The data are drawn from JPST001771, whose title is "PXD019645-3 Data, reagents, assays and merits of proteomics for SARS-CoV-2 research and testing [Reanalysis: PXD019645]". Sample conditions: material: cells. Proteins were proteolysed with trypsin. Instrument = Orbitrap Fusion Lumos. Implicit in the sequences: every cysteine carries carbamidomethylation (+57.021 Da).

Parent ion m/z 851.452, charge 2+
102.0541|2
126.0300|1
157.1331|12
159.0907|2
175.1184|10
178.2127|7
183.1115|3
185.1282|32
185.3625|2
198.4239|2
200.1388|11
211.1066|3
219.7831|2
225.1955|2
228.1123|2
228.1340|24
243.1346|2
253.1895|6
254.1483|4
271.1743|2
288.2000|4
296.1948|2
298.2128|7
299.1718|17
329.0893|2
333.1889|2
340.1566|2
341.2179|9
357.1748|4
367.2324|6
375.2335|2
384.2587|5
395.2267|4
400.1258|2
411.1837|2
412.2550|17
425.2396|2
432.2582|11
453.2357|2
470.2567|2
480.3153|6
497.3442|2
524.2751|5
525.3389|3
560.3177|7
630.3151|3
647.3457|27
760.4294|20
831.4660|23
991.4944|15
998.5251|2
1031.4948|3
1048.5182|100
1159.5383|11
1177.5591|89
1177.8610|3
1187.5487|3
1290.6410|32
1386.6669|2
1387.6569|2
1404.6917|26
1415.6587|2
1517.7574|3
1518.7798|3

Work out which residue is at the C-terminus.
Arginine, symbol R.

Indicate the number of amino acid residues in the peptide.
16 amino acid residues.

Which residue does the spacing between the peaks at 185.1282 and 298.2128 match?
The difference is 113.0846, which corresponds to leucine or isoleucine (L/I), residue mass 113.0841.

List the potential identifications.
1. IALNLEGCALSQGSLR: 0.99

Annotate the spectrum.
102.05: Imm-E
157.13: a2
175.12: y1
185.13: b2
200.14: LN-CO internal
228.13: LN internal
243.13: LE internal
271.17: y2-NH3
288.20: y2
298.21: b3
299.17: ALN internal
341.22: LNL internal
357.17: NLE internal
375.23: y3
384.26: a4
395.23: b4-NH3
412.26: b4
432.26: y4
470.26: LNLE internal
497.34: a5
525.34: b5
560.32: y5
630.32: y6-NH3
647.35: y6
760.43: y7
831.47: y8
991.49: y9
1031.49: y10-NH3
1048.52: y10
1159.54: y11-H2O
1177.56: y11
1290.64: y12
1386.67: y13-H2O
1387.66: y13-NH3
1404.69: y13
1517.76: y14

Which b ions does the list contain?
b2, b3, b4 and b5.

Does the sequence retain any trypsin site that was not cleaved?
No, none.

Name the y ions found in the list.
y1, y2, y3, y4, y5, y6, y7, y8, y9, y10, y11, y12, y13 and y14.